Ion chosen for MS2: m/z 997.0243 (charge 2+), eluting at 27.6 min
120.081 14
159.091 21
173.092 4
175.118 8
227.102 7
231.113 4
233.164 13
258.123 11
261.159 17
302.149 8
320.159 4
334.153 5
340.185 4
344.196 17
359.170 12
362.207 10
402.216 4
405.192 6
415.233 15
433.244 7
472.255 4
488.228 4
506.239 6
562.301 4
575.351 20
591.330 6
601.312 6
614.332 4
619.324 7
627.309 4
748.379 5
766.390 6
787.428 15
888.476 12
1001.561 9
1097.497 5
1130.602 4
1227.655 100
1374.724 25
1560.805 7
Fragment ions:
y(11) 1227.655
y(12) 1374.724
immonium W 159.091
y(5) 575.351
b(2) 261.159
b(3)-H2O 344.196
y(7) 787.428
b(4)-H2O 415.233
immonium F 120.081
a(2) 233.164
internal TAW 359.170
y(8) 888.476
internal AW 258.123
b(3) 362.207
y(9) 1001.561
y(1) 175.118
internal FTA-H2O 302.149
b(5) 619.324
y(13) 1560.805
internal PE 227.102
b(4) 433.244
internal FTAW 506.239
b(5)-H2O 601.312
b(6) 766.390
internal AWF 405.192
a(5) 591.330
internal WF 334.153
b(6)-H2O 748.379
internal FTA 320.159
internal TA 173.092
y(11)^2 614.332
y(10) 1130.602
internal PEL 340.185
Assignment: LFTAWFPELTPDTLVSR [99%]
Formula: C95H141N21O26
Theoretical neutral mass: 1992.0357 Da
Mass error: -0.8 ppm
Matched intensity: 93%
Backbone bonds with an ion: 11 of 16
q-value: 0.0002
Neutral mass: 1992.034 Da

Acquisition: Digestion protease: trypsin. Recorded with HCD fragmentation (instrument: Q Exactive HF).